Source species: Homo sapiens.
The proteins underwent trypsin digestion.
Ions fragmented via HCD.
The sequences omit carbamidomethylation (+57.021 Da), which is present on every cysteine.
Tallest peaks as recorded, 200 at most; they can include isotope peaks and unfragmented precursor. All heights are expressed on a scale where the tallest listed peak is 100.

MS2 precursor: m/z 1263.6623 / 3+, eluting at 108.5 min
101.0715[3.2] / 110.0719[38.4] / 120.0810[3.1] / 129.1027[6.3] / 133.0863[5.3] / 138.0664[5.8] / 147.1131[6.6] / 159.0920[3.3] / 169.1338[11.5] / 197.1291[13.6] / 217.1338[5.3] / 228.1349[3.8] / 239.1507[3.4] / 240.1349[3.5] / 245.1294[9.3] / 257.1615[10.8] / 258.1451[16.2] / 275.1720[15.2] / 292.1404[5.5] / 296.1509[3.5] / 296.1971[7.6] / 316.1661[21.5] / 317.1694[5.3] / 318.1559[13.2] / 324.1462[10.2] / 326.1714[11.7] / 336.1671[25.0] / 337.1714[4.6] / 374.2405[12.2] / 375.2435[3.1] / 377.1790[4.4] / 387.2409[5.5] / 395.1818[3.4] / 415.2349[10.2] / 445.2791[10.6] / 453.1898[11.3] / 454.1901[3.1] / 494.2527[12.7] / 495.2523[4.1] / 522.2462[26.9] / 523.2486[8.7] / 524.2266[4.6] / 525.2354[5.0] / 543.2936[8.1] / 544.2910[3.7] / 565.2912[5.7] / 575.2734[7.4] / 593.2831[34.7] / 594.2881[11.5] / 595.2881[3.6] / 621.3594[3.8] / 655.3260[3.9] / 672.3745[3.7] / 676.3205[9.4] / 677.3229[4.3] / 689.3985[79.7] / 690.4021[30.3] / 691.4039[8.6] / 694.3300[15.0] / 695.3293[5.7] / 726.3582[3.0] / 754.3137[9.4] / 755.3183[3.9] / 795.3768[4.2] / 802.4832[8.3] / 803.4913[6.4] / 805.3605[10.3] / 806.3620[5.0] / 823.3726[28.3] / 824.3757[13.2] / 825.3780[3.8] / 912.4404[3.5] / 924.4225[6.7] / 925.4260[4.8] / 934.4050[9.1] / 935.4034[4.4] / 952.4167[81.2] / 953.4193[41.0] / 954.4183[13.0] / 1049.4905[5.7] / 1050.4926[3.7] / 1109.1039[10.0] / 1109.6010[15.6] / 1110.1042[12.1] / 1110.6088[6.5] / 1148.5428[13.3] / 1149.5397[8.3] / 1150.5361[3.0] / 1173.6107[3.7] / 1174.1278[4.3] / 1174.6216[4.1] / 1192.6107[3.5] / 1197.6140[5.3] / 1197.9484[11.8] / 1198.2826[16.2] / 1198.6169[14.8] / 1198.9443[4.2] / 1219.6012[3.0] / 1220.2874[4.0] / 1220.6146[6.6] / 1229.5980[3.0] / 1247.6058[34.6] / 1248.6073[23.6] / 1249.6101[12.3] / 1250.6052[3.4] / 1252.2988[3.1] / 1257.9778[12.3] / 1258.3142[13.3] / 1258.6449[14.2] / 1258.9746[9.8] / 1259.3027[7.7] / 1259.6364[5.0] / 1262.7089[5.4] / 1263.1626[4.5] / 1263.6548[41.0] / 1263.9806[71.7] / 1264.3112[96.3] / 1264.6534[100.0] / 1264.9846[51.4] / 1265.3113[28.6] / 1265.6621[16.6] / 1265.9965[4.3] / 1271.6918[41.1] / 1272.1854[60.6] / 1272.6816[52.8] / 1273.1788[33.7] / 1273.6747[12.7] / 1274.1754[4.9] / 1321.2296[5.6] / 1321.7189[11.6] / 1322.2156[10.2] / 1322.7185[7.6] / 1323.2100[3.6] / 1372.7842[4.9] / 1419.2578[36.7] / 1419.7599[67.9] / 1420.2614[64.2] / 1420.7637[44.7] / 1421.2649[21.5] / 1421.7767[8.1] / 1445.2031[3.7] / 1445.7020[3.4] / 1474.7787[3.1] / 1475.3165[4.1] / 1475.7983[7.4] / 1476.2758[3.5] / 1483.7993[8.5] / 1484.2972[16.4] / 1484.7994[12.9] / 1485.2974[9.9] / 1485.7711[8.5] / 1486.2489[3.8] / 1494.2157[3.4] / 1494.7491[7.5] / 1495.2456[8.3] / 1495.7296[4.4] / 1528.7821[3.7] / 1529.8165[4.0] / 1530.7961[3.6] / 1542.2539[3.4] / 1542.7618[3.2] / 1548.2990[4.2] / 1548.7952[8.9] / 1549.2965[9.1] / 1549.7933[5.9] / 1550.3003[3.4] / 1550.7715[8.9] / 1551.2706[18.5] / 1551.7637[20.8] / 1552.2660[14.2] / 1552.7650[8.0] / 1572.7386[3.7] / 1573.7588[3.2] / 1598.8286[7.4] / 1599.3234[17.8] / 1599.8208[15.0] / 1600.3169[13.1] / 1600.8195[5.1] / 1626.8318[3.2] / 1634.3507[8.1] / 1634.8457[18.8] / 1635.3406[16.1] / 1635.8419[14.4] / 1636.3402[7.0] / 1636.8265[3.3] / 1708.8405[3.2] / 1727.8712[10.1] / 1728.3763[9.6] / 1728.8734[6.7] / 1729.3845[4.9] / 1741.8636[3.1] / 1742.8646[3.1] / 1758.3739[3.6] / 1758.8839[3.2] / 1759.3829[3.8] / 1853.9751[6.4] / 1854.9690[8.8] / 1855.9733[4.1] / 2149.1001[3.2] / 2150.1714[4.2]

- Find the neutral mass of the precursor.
  With 1.00728 as the proton mass, (m/z − 1.00728) × 3 = 3787.965 Da.

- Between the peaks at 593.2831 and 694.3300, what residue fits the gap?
  The step is 101.0469; threonine (T) has residue mass 101.0477 and matches it.

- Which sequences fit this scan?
  PTHWATEEPVVPVEPMESMLRPFNLVIPFAVQK - almost certain, 99%

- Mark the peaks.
    147.11 y1
  275.17 y2
  374.24 y3
  445.28 y4
  689.40 y6
  802.48 y7
  1372.78 y12
  1109.10 y19++
  1173.61 y20++
  1271.69 y22++
  1321.23 y23++
  1419.26 y25++
  1483.80 y26++
  1548.30 y27++
  1598.83 y28++
  1634.35 y29++
  336.17 b3
  522.25 b4
  593.28 b5
  694.33 b6
  823.37 b7
  952.42 b8
  525.24 b9++
  1148.54 b10
  1247.61 b11
  1572.74 b14
  1494.22 b26++
  1550.77 b27++
  1599.32 b28++
  129.10 y1-H2O
  257.16 y2-H2O
  258.15 y2-NH3
  672.37 y6-NH3
  1474.78 y26-H2O++
  318.16 b3-H2O
  575.27 b5-H2O
  676.32 b6-H2O
  805.36 b7-H2O
  934.41 b8-H2O
  1229.60 b11-H2O
  1542.25 b27-NH3++
  494.25 a4
  565.29 a5
  795.38 a7
  924.42 a8
  1257.98 parent-NH3+++
  1263.65 parent+++
  169.13 internal-PV-CO
  197.13 internal-PV
  217.13 internal-PF-CO
  228.13 internal-NL
  245.13 internal-PF
  296.15 internal-HW-CO
  296.20 internal-PVV
  316.17 internal-PFA
  324.15 internal-HW
  326.17 internal-EPV
  395.18 internal-HWA
  415.23 internal-PFAV
  543.29 internal-PFAVQ
  621.36 internal-PVVPVE
  101.07 imm Q
  110.07 imm H
  120.08 imm F
  159.09 imm W
  317.17 internal-PFA M+1
  337.17 b3 M+1
  375.24 y3 M+1
  495.25 a4 M+1
  523.25 b4 M+1
  594.29 b5 M+1
  595.29 b5 M+2
  677.32 b6-H2O M+1
  690.40 y6 M+1
  691.40 y6 M+2
  695.33 b6 M+1
  803.49 y7 M+1
  806.36 b7-H2O M+1
  824.38 b7 M+1
  825.38 b7 M+2
  925.43 a8 M+1
  935.40 b8-H2O M+1
  953.42 b8 M+1
  954.42 b8 M+2
  1109.60 y19++ M+1
  1110.10 y19++ M+2
  1110.61 y19++ M+3
  1149.54 b10 M+1
  1150.54 b10 M+2
  1248.61 b11 M+1
  1249.61 b11 M+2
  1250.61 b11 M+3
  1258.31 parent-NH3+++ M+1
  1258.64 parent-NH3+++ M+2
  1258.97 parent-NH3+++ M+3
  1263.98 parent+++ M+1
  1264.31 parent+++ M+2
  1264.65 parent+++ M+3
  1272.19 y22++ M+1
  1272.68 y22++ M+2
  1273.18 y22++ M+3
  1419.76 y25++ M+1
  1420.26 y25++ M+2
  1420.76 y25++ M+3
  1484.30 y26++ M+1
  1484.80 y26++ M+2
  1485.30 y26++ M+3
  1542.76 b27-NH3++ M+1
  1548.80 y27++ M+1
  1549.30 y27++ M+2
  1549.79 y27++ M+3
  1551.27 b27++ M+1
  1551.76 b27++ M+2
  1552.27 b27++ M+3
  1599.82 b28++ M+1
  1600.32 b28++ M+2
  1600.82 b28++ M+3
  1634.85 y29++ M+1
  1635.34 y29++ M+2
  1635.84 y29++ M+3

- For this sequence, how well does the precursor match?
  Calculated m/z: 1263.6563; error: +4.8 ppm.

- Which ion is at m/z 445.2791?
  The m/z 445.2791 peak is y4, meaning the last 4 residues (AVQK), charge 1+.